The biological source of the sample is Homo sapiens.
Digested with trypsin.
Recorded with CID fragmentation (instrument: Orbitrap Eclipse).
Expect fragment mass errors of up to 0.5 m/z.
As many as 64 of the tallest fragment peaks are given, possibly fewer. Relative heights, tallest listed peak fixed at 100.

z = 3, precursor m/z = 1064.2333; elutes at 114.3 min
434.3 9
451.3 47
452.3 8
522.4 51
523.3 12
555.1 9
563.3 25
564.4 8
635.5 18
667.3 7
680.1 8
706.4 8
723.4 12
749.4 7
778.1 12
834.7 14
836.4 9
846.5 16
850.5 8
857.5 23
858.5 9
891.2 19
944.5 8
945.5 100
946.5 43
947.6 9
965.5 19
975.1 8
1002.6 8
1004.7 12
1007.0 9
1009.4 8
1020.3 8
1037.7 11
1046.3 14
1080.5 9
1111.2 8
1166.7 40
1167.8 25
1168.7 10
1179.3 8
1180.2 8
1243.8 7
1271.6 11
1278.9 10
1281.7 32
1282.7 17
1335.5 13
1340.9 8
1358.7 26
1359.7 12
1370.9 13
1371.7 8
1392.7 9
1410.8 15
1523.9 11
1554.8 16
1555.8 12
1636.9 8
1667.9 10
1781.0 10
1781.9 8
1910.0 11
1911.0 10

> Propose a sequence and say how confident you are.
* [+304.2071]-EEPWVDPNSPVLLEDPVLC[+47.9847]ALAK[+304.2071]	good

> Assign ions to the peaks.
| m/z | ion |
|---|---|
| 434.3 | b1 |
| 451.3 | y1 |
| 452.3 | y1 13C |
| 522.4 | y2 |
| 523.3 | y2 13C |
| 563.3 | b2 |
| 564.4 | b2 13C |
| 635.5 | y3 |
| 680.1 | b9++ |
| 706.4 | y4 |
| 778.1 | b11++ |
| 834.7 | b12++ |
| 846.5 | b4 |
| 857.5 | y5 |
| 858.5 | y5 13C |
| 891.2 | b13++ |
| 945.5 | b5 |
| 946.5 | b5 13C |
| 1111.2 | b17++ |
| 1166.7 | y8 |
| 1271.6 | b8 |
| 1278.9 | b20++ |
| 1281.7 | y9 |
| 1282.7 | y9 13C |
| 1335.5 | b21++ |
| 1358.7 | b9 |
| 1359.7 | b9 13C |
| 1370.9 | b22++ |
| 1392.7 | y10-H2O |
| 1410.8 | y10 |
| 1523.9 | y11 |
| 1554.8 | b11 |
| 1555.8 | b11 13C |
| 1636.9 | y12 |
| 1667.9 | b12 |
| 1781.0 | b13 |
| 1781.9 | b13 13C |
| 1910.0 | b14 |
| 1911.0 | b14 13C |

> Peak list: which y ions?
y1, y2, y3, y4, y5, y8, y9, y10, y11 and y12.

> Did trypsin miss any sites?
There are none.